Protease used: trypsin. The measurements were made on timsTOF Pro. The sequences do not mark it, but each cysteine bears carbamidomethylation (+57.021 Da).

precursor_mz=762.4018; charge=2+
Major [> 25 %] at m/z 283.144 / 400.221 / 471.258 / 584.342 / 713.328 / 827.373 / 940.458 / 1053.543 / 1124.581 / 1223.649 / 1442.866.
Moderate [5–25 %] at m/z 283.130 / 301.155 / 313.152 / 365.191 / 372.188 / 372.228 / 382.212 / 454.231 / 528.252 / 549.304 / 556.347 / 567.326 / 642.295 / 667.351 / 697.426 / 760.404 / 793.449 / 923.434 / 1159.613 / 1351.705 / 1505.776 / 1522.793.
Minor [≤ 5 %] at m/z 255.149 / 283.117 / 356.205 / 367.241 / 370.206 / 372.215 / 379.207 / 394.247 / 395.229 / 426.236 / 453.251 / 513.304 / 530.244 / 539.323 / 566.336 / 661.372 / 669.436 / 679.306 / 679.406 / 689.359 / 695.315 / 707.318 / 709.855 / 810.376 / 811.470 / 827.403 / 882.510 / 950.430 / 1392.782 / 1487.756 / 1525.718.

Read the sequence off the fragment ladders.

At charge 2+, a precursor m/z of 762.4018 gives a neutral mass of 1522.789 Da.

In the y series, reading runs from the C-terminus and begins at water plus a proton (19.018):
y? 528.252: +509.234 = a gap, not read here
y? 642.295: +114.043 = N
y? 713.328: +71.033 = A
y? 827.373: +114.045 = N
y? 940.458: +113.085 = L/I
y? 1053.543: +113.085 = L/I
y? 1124.581: +71.038 = A
y? 1223.649: +99.068 = V
y? 1351.705: +128.056 = Q
From the final y ion to the whole peptide (MH+): 172.09 = possibly A + T

b series read N-terminus first; origin at a proton (1.007):
b? 301.155: +300.148 = a gap, not read here
b? 400.221: +99.066 = V
b? 471.258: +71.037 = A
b? 584.342: +113.084 = L/I
b? 697.426: +113.084 = L/I
b? 811.470: +114.044 = N
b? 882.510: +71.040 = A
b? 1159.613: +277.103 = possibly N + Y
Delta mass, final b ion to full peptide (MH+ minus water): 346.17 = a gap, not read here

Across the two ladders, b 1159.613 to the complement of y 528.252: 163.06 = Y

Putting the steps together: [172.09]QVALLNANY[346.17]. This is not a full sequence. Read L as L or I.

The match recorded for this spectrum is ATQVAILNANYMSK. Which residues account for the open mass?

172.09 Da is AT, whose residues add up to 172.085.
346.17 Da is MSK, whose residues add up to 346.167.
The whole peptide comes to 1522.781 Da, against 1522.789 measured.

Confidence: 0.99
Annotation:
ion	m/z
y8	940.458
y10	1124.581
y7	827.373
y9	1053.543
b5	471.258
b6	584.342
b4	400.221
y11	1223.649
y6	713.328
b3-H2O	283.144
b3	301.155
y12	1351.705
y5	642.295
b7	697.426
a4	372.228
y4	528.252
y12-H2O^2	667.351
a6	556.347
y8-NH3	923.434
b5-NH3	454.231
b4-H2O	382.212
b11	1159.613
b5-H2O	453.251
a7	669.436
b6-H2O	566.336
y6-H2O	695.315
b9	882.510
b8	811.470